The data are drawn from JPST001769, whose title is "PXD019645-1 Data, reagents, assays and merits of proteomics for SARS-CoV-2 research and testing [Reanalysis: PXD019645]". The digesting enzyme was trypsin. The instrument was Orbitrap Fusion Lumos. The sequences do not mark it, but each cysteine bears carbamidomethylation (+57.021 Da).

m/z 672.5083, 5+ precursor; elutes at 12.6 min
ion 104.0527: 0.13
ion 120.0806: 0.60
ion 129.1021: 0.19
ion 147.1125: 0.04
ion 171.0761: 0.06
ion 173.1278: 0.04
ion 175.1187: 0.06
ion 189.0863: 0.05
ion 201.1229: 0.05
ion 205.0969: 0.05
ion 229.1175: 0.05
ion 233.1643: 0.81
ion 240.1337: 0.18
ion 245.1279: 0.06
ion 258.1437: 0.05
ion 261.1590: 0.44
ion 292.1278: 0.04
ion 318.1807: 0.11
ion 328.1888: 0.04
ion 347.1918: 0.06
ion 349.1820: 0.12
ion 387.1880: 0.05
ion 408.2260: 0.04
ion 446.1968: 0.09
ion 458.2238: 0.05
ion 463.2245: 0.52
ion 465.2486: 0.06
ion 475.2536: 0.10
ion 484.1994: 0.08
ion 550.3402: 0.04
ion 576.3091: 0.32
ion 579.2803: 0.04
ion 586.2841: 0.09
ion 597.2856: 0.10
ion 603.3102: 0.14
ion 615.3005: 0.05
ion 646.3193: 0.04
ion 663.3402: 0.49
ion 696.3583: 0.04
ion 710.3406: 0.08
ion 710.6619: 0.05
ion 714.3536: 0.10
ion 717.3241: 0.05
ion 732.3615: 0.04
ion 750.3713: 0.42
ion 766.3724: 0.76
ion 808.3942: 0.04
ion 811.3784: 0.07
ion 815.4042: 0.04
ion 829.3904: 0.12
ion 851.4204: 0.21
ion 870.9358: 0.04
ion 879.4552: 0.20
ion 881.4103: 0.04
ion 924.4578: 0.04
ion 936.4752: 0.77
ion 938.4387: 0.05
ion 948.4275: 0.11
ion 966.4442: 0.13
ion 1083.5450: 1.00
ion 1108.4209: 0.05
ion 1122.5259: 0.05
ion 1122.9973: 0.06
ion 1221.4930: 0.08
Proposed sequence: EKEDLVDLVLCHHGLGSEDDMDTSSLNSSR 90%
Modifications: only the fixed ones | Molecular formula: C136H220N40O55S2 | Calculated mass: 3357.5089 Da | Explained intensity: 35% | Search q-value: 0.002 | Measured neutral mass: 3357.505 Da
Peak assignments: y1 (175.1187) | y3 (349.1820) | y4 (463.2245) | y5 (576.3091) | y6 (663.3402) | y7 (750.3713) | y8 (851.4204) | y9 (966.4442) | b2 (258.1437) | b3 (387.1880) | b5 (615.3005) | b7 (829.3904) | y4-NH3 (446.1968) | y6-NH3 (646.3193) | y7-H2O (732.3615) | y9-H2O (948.4275) | b2-H2O (240.1337) | b4-H2O (484.1994) | b5-H2O (597.2856) | b6-H2O (696.3583) | b7-H2O (811.3784) | b8-H2O (924.4578) | b15-H2O++ (870.9358) | b20-NH3++ (1122.9973) | immonium M (104.0527)
Apparently also in the isolation window: FLFGIYQQAEK/2 at m/z 672.35, with y1 (147.1125) | b2 (261.1590) | y3 (347.1918) | b3 (408.2260) | b4 (465.2486) | y4 (475.2536) | y5 (603.3102) | y6 (766.3724) | y7 (879.4552) | y8 (936.4752) | y9 (1083.5450)